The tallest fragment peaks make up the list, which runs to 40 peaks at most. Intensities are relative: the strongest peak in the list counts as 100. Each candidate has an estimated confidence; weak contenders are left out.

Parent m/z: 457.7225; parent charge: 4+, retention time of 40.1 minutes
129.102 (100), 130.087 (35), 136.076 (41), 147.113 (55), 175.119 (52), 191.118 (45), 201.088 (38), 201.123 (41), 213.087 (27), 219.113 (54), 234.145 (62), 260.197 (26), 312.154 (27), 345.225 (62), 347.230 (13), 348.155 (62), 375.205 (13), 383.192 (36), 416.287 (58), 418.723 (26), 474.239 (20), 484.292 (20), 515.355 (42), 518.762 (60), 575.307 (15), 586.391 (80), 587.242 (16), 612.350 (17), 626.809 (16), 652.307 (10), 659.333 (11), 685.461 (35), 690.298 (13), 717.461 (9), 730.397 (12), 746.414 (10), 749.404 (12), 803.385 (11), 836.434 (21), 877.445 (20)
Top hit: FAEVECLAESHQHLSK (99%)
Mods: none
Elemental formula: C79H122N22O26S
Calculated monoisotopic mass: 1826.8621 Da
Matched intensity: 55%
Bond coverage: 12 of 15
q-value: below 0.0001
From protein: Chromodomain-helicase-DNA-binding protein 4 (Chd4, Q6PDQ2)
Location: 1825-1840
Organism: Mus musculus
Measured neutral mass: 1826.861 Da
Order taken from the database: F1-A2, V4-E5, A8-E9
What each peak is: 129.102 (y1-H2O), 130.087 (y1-NH3), 147.113 (y1), 191.118 (a2), 201.088 (int. AE), 201.123 (int. LS), 219.113 (b2), 234.145 (y2), 347.230 (y3), 348.155 (b3), 375.205 (y6^2), 418.723 (y7^2), 474.239 (y8-H2O^2), 484.292 (y4), 518.762 (y9^2), 575.307 (y10^2), 612.350 (y5), 626.809 (y11^2), 749.404 (y6), 836.434 (y7)

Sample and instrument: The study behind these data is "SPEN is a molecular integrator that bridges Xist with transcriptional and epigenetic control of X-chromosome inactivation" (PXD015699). The sample was sourced from Mus musculus. Recorded for this sample: material: nuclear extract; extract: GFP-trap immunoprecipitate. The protease used was trypsin. Mass spectrometer Q Exactive HF-X, fragmentation HCD.